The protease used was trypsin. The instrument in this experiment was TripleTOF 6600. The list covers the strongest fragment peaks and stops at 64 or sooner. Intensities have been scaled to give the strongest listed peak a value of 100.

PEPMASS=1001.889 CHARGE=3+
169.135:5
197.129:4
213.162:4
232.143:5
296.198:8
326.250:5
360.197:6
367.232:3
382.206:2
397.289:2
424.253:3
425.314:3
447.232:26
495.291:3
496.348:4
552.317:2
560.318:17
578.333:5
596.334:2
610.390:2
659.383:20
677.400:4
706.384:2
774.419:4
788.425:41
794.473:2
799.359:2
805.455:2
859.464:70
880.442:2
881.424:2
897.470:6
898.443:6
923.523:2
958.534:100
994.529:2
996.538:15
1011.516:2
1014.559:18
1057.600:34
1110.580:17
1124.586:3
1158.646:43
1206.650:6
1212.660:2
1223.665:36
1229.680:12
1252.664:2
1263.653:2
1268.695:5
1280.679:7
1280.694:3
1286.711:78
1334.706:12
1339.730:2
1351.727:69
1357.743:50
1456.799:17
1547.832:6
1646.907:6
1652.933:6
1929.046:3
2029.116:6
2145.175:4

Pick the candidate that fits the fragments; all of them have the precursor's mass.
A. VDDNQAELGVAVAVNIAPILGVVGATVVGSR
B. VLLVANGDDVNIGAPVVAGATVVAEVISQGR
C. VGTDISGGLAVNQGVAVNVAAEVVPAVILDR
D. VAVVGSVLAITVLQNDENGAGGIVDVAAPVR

Answer: B

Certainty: 0.99
Explained peaks:
958.534 y(9)
1286.711 y(13)
859.464 y(8)
1351.727 b(14)
1357.743 y(14)
1158.646 y(11)
788.425 y(7)
1223.665 b(12)
1057.600 y(10)
447.232 y(4)
659.383 y(6)
560.318 y(5)
1456.799 y(15)
1110.580 b(11)
996.538 b(10)
1229.680 y(12)
1334.706 b(14)-NH3
296.198 internal-PVV
1280.679 b(13)
2029.116 b(22)-NH3
360.197 y(3)
1547.832 b(16)
1652.933 y(17)
1206.650 b(12)-NH3
1646.907 b(17)
897.470 b(9)
232.143 y(2)
169.135 internal-PV-CO
326.250 b(3)
1268.695 y(13)-H2O
197.129 internal-PV
2145.175 b(23)
496.348 b(5)
213.162 b(2)
495.291 internal-PVVAGA
425.314 b(4)
367.232 internal-APVV
424.253 internal-PVVAG
1929.046 b(21)-H2O
1339.730 y(28)++
1212.660 y(12)-NH3
610.390 b(6)
880.442 b(9)-NH3
1263.653 b(13)-NH3